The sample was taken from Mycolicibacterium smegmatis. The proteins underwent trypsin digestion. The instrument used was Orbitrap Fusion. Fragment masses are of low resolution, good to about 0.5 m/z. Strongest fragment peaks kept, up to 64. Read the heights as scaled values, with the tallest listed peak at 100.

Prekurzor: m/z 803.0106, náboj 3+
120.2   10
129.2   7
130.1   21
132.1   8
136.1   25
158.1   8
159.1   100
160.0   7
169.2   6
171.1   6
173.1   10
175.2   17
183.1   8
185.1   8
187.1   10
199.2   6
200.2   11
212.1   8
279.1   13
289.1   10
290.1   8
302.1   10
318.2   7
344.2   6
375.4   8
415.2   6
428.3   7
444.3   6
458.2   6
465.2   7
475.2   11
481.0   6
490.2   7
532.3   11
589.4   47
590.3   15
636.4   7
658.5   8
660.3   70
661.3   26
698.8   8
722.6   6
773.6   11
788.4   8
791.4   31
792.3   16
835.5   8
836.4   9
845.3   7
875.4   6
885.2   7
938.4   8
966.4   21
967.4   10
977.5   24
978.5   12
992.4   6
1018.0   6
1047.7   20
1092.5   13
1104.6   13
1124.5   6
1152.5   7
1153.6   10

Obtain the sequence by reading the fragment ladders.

Precursor record: m/z 803.0106 | charge 3+ | neutral mass 2406.010 Da.

The y ions, taken from the C-terminus, build up from water plus a proton (19.018):
y1 175.2: +156.2 = R
y ion 289.1: +113.9 = tentatively N, or G + G
y ion 475.2: +186.1 = W
y ion 532.3: +57.1 = G
y ion 589.4: +57.1 = G
y ion 660.3: +70.9 = A
y ion 791.4: +131.1 = M
y ion 977.5: +186.1 = W
y ion 1092.5: +115.0 = D
Final y -> MH+: 1314.5 = an unassigned stretch

b ions in order from the N-terminus, measured from a proton (1.007):
b2 173.1: +172.1 = a mass that would fit A + T, or D + G
b4 444.3: +271.2 = a mass that would fit D + R
b ion 835.5: +391.2 = an unassigned stretch
b ion 966.4: +130.9 = M
b ion 1152.5: +186.1 = W

The complement of y 1092.5 lies 163.0 from b 1152.5: Y

These singly charged ions give only part of the sequence: <172.1><271.2><391.2>MWYDWMAGGW<113.9>R.

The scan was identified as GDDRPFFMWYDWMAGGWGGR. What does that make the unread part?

GD accounts for the 172.1 gap (calc. 172.048).
DR accounts for the 271.2 gap (calc. 271.128).
PFF accounts for the 391.2 gap (calc. 391.190).
GG accounts for the 113.9 gap (calc. 114.043).
The whole peptide comes to 2406.010 Da, against 2406.010 measured.

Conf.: very strong, 99%
Ions assigned:
- 120.2: imm. F
- 136.1: imm. Y
- 158.1: y1-17
- 159.1: imm. W
- 173.1: b2
- 175.2: y1
- 289.1: y3
- 444.3: b4
- 458.2: y4-17
- 475.2: y4
- 532.3: y5
- 589.4: y6
- 590.3: y6+i
- 658.5: b10^2
- 660.3: y7
- 661.3: y7+i
- 791.4: y8
- 792.3: y8+i
- 835.5: b7
- 938.4: b15^2
- 966.4: b8
- 967.4: b8+i
- 977.5: y9
- 978.5: y9+i
- 1092.5: y10
- 1124.5: a9
- 1152.5: b9